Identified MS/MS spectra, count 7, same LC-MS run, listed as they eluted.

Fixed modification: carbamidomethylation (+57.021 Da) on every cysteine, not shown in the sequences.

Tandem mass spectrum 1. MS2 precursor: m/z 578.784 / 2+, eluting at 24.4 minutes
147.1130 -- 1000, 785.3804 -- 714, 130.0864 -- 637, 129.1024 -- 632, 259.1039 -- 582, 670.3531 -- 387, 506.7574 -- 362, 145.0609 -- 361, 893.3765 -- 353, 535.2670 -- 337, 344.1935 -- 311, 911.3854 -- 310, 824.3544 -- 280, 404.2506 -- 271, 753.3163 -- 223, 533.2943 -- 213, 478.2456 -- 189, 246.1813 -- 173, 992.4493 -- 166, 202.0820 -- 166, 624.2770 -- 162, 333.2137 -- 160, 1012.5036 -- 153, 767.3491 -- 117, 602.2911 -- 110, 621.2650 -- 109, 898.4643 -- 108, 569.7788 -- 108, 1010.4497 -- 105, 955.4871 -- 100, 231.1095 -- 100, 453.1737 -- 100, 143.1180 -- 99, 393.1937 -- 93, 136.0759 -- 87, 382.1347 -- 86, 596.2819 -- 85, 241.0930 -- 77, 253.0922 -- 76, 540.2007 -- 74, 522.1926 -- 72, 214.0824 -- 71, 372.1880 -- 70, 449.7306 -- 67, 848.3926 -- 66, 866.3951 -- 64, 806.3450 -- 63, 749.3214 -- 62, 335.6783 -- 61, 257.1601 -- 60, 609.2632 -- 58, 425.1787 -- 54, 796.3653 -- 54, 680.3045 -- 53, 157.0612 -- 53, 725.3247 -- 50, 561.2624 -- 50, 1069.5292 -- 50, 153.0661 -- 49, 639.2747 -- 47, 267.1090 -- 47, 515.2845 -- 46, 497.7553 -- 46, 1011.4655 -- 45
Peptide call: SGGGIDHEASVK
Estimated confidence: 99%
Modifications: none
Elemental formula: C47H77N15O19
Bonds covered: 11 of 11
Order not shown by the fragments: none
Identified fragments: 147.11 [y1+], 246.18 [y2+], 333.21 [y3+], 404.25 [y4+], 533.29 [y5+], 670.35 [y6+], 335.68 [y6++], 785.38 [y7+], 393.19 [y7++], 898.46 [y8+], 449.73 [y8++], 955.49 [y9+], 478.25 [y9++], 1012.50 [y10+], 506.76 [y10++], 1069.53 [y11+], 535.27 [y11++], 145.06 [b2+], 202.08 [b3+], 259.10 [b4+], 372.19 [b5+], 624.28 [b7+], 753.32 [b8+], 824.35 [b9+], 911.39 [b10+], 1010.45 [b11+], 129.10 [y1-H2O+], 130.09 [y1-NH3+], 515.28 [y5-H2O+], 497.76 [y10-H2O++], 241.09 [b4-H2O+], 806.35 [b9-H2O+], 893.38 [b10-H2O+], 992.45 [b11-H2O+], 231.11 [a4+], 344.19 [a5+], 596.28 [a7+], 725.32 [a8+], 569.78 [prec-H2O++], 253.09 [int DH], 267.11 [int HE], 382.13 [int DHE], 425.18 [int HEAS], 453.17 [int DHEA]

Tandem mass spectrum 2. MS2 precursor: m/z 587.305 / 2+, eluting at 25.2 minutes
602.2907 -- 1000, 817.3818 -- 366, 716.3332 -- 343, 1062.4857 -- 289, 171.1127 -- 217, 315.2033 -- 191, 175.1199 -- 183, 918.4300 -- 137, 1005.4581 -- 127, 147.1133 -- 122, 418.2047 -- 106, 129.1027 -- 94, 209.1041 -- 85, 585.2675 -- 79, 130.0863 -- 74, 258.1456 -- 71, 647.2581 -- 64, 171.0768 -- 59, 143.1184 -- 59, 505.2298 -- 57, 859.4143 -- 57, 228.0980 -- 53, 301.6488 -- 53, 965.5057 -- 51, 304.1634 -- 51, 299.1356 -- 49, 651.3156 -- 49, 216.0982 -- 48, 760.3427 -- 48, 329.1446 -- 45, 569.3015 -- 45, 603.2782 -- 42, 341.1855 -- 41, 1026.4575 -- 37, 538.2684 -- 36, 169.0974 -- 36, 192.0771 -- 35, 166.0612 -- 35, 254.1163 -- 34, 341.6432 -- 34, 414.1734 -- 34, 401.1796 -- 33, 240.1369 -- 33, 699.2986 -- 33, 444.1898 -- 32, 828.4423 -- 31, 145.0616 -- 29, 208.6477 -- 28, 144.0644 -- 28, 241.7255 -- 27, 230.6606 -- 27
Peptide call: AHHEGDIVPAK
Estimated confidence: 90%
Modifications: none
Elemental formula: C51H80N16O16
Bonds covered: 6 of 10
Order not shown by the fragments: A1-H2, E4-D6, P9-A10
Identified fragments: 147.11 [y1+], 315.20 [y3+], 828.44 [y8+], 965.51 [y9+], 209.10 [b2+], 647.26 [b6+], 760.34 [b7+], 859.41 [b8+], 129.10 [y1-H2O+], 130.09 [y1-NH3+]
Likely co-fragmented peptide: LGSTTNPSNER [z=2] - 171.11 [b2+], 175.12 [y1+], 258.15 [b3+], 304.16 [y2+], 418.20 [y3+], 602.29 [y5+], 716.33 [y6+], 817.38 [y7+], 918.43 [y8+], 1005.46 [y9+], 1062.49 [y10+]

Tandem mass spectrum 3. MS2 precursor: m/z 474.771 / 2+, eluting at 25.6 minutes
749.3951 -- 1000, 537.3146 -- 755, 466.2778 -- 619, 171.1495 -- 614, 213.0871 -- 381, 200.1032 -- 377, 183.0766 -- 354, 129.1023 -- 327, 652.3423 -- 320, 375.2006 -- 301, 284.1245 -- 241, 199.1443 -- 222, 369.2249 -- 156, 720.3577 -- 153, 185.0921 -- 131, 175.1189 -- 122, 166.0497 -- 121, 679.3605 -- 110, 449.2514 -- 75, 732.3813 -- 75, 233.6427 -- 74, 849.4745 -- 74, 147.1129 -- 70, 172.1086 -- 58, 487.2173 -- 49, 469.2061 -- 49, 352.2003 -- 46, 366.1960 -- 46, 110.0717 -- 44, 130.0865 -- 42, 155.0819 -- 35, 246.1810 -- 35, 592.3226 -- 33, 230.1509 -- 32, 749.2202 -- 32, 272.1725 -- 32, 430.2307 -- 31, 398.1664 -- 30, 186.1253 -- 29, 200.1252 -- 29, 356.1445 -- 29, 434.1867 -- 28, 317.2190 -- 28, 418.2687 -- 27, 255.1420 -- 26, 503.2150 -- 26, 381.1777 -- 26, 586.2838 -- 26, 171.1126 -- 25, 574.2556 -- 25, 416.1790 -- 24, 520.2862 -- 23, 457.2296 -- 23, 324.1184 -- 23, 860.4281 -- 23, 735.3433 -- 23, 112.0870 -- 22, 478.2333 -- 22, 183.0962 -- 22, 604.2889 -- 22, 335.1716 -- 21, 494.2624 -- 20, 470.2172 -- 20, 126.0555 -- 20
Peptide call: VVASSSTAVK
Estimated confidence: 99%
Modifications: none
Elemental formula: C40H73N11O15
Bonds covered: 8 of 9
From protein: GTP cyclohydrolase 1 feedback regulatory protein (A0A8R2HN90)
Order not shown by the fragments: none
Identified fragments: 147.11 [y1+], 246.18 [y2+], 317.22 [y3+], 418.27 [y4+], 592.32 [y6+], 679.36 [y7+], 849.47 [y9+], 199.14 [b2+], 129.10 [y1-H2O+], 130.09 [y1-NH3+], 732.38 [y8-H2O+], 171.15 [a2+]

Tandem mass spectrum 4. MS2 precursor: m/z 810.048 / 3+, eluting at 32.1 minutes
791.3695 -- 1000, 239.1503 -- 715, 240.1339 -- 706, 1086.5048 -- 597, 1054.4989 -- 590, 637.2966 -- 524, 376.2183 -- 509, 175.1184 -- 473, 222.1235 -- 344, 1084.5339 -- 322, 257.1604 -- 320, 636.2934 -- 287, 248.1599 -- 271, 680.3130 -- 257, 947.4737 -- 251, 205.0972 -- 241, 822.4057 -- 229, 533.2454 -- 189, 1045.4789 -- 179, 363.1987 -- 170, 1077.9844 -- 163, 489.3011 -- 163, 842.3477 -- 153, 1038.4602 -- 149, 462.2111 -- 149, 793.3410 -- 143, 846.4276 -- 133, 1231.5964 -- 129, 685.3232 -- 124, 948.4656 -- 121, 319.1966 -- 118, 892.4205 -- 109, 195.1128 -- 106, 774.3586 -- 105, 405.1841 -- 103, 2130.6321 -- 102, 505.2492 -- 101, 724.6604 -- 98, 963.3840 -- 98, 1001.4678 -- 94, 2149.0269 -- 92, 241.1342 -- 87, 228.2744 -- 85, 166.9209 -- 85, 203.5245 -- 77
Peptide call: KQPGSM[+15.9949]ATNEHFHTNNEIGATK
Estimated confidence: 90%
Modifications: oxidation on M6
Elemental formula: C101H158N32O36S
Bonds covered: 10 of 21
From protein: Vitelline membrane protein P90 (vmp90, R4I4E8)
Order not shown by the fragments: K1-Q2, P3-M6, A7-H11, N15-E17, T21-K22
Identified fragments: 248.16 [y2+], 319.20 [y3+], 376.22 [y4+], 489.30 [y5+], 846.43 [y8+], 947.47 [y9+], 1084.53 [y10+], 1231.60 [y11+], 892.42 [y16++], 724.66 [y20+++], 257.16 [b2+], 1077.98 [y20-NH3++], 239.15 [b2-H2O+], 240.13 [b2-NH3+]

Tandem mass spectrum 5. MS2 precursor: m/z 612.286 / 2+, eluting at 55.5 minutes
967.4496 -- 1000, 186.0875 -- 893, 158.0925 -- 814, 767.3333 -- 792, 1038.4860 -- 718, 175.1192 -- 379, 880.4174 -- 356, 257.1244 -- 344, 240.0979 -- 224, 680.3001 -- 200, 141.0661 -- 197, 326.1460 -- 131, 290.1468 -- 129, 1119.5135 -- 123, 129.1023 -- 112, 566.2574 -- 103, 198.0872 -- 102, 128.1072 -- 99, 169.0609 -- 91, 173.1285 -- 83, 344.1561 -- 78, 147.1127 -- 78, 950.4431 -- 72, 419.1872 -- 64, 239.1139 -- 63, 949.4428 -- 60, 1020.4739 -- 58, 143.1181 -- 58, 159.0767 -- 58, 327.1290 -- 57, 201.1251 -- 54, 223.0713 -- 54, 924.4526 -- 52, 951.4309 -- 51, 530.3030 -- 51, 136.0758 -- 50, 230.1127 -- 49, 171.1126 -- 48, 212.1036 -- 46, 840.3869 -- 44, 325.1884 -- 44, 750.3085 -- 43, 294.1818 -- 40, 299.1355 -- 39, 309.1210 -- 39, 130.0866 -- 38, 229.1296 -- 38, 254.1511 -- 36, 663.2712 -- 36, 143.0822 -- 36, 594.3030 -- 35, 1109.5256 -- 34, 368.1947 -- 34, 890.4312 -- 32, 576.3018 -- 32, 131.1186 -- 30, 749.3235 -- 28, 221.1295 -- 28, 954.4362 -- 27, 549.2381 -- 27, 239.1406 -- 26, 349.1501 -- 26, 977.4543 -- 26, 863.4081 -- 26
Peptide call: NAASLSNFEDR
Estimated confidence: 99%
Modifications: none
Elemental formula: C50H78N16O20
Bonds covered: 10 of 10
Order not shown by the fragments: none
Identified fragments: 175.12 [y1+], 290.15 [y2+], 419.19 [y3+], 566.26 [y4+], 680.30 [y5+], 767.33 [y6+], 880.42 [y7+], 967.45 [y8+], 1038.49 [y9+], 1109.53 [y10+], 186.09 [b2+], 257.12 [b3+], 344.16 [b4+], 663.27 [y5-NH3+], 749.32 [y6-H2O+], 750.31 [y6-NH3+], 949.44 [y8-H2O+], 1020.47 [y9-H2O+], 169.06 [b2-NH3+], 239.11 [b3-H2O+], 240.10 [b3-NH3+], 326.15 [b4-H2O+], 327.13 [b4-NH3+], 158.09 [a2+], 229.13 [a3+], 141.07 [int AS-H2O], 143.08 [int AA], 159.08 [int AS], 173.13 [int SL-CO], 201.13 [int SL], 212.10 [int AAS-H2O], 230.11 [int AAS], 349.15 [int SNF], 950.44 [y8-H2O+ iso1]

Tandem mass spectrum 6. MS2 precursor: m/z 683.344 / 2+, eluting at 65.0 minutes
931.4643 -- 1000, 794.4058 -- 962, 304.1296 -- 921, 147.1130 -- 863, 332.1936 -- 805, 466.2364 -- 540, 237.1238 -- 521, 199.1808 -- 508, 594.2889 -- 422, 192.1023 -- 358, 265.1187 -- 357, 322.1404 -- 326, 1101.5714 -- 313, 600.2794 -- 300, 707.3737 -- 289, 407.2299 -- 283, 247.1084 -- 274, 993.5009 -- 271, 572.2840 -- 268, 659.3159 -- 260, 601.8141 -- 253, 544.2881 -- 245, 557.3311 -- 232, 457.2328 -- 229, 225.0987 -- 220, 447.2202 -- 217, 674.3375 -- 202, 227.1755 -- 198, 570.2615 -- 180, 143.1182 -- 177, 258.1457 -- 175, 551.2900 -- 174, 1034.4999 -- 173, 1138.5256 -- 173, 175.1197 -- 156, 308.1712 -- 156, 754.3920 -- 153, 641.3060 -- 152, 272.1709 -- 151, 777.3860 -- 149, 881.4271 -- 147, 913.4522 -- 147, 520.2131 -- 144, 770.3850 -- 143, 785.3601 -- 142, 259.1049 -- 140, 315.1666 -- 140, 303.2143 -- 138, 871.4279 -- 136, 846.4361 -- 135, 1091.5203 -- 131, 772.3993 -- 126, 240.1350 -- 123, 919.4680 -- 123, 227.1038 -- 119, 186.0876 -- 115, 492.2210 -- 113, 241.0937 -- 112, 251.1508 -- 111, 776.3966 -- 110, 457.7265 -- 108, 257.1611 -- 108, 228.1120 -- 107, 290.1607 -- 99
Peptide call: YTGIHSIFDGQK
Estimated confidence: 99%
Modifications: none
Elemental formula: C62H92N16O19
Bonds covered: 11 of 11
From protein: Serpin-32 (C0J8I1)
Order not shown by the fragments: none
Identified fragments: 147.11 [y1+], 332.19 [y3+], 447.22 [y4+], 594.29 [y5+], 707.37 [y6+], 794.41 [y7+], 931.46 [y8+], 466.24 [y8++], 1101.57 [y10+], 551.29 [y10++], 601.81 [y11++], 265.12 [b2+], 322.14 [b3+], 572.28 [b5+], 659.32 [b6+], 772.40 [b7+], 919.47 [b8+], 1034.50 [b9+], 1091.52 [b10+], 257.16 [y2-H2O+], 258.15 [y2-NH3+], 315.17 [y3-NH3+], 776.40 [y7-H2O+], 777.39 [y7-NH3+], 913.45 [y8-H2O+], 457.23 [y8-H2O++], 457.73 [y8-NH3++], 247.11 [b2-H2O+], 304.13 [b3-H2O+], 641.31 [b6-H2O+], 754.39 [b7-H2O+], 237.12 [a2+], 544.29 [a5+], 674.34 [prec-H2O++], 186.09 [int GQ], 225.10 [int HS], 251.15 [int IH], 308.17 [int GIH]

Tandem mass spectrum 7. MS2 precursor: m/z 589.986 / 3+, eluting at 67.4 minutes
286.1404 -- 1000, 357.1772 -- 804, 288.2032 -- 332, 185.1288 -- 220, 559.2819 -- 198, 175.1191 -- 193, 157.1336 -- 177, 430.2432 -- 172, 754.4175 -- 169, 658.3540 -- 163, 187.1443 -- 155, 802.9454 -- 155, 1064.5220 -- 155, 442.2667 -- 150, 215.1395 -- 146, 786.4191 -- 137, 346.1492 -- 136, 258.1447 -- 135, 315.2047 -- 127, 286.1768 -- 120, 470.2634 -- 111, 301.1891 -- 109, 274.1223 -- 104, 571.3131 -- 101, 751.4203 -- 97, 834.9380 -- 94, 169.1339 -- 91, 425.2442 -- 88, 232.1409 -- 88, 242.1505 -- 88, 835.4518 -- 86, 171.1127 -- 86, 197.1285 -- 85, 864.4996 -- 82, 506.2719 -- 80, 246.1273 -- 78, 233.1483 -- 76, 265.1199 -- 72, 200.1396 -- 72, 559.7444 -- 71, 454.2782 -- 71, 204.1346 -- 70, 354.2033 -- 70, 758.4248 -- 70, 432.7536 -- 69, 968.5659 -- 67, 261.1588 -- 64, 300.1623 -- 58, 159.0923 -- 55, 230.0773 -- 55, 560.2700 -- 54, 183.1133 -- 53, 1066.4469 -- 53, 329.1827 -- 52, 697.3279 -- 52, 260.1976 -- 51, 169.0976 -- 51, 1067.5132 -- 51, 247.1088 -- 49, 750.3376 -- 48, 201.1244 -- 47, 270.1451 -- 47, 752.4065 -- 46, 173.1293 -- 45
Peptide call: VPTVRPAELM[+15.9949]VEASPR
Estimated confidence: 90%
Modifications: oxidation on M10
Elemental formula: C76H130N22O24S
Bonds covered: 6 of 15
Order not shown by the fragments: T3-M10, A13-P15
Identified fragments: 175.12 [y1+], 430.24 [y4+], 559.28 [y5+], 658.35 [y6+], 786.42 [y14++], 834.94 [y15++], 197.13 [b2+], 754.42 [y14-CH4SO++], 802.95 [y15-CH4SO++], 169.13 [a2+]

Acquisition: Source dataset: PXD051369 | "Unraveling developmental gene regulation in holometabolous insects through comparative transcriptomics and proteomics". Source organism: Bombyx mori. Experimental condition: material: whole animal; time: egg, freshly laid (white); stage: egg. Proteins were cut into peptides with trypsin. The instrument was Orbitrap Exploris 480, and the fragmentation method was HCD.